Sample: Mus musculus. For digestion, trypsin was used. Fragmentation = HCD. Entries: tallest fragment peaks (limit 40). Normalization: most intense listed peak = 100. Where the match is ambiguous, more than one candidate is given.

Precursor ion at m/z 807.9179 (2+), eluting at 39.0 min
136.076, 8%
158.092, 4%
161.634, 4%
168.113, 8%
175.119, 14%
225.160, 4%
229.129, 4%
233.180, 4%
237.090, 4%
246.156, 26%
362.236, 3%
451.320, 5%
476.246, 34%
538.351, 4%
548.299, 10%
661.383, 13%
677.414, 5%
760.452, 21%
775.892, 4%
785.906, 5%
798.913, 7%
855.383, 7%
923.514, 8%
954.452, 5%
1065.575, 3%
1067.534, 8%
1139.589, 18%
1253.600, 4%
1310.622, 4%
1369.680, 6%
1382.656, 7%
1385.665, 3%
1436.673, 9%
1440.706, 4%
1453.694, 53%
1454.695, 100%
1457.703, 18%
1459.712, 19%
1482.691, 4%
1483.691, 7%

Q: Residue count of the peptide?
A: Residue count: 12.

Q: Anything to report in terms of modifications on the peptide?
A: Modified: yes (a TMTpro tag on the N-terminus).

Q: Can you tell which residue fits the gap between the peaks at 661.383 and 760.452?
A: The observed gap, 99.069, agrees with the residue mass of valine (V), 99.068.

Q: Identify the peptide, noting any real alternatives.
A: (+304.21)-GGELVYTDTEAR, 99%

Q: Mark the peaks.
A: immonium Y (136.08), y1-NH3 (158.09), y1 (175.12), y2-NH3 (229.13), y2 (246.16), b1 (362.24), y4 (476.25), b3 (548.30), b4 (661.38), b5 (760.45), p-H2O^2+ (798.91), y7 (855.38), b6 (923.51), y8 (954.45), y9 (1067.53), b8 (1139.59), y11 (1253.60), b10 (1369.68), b11 (1440.71)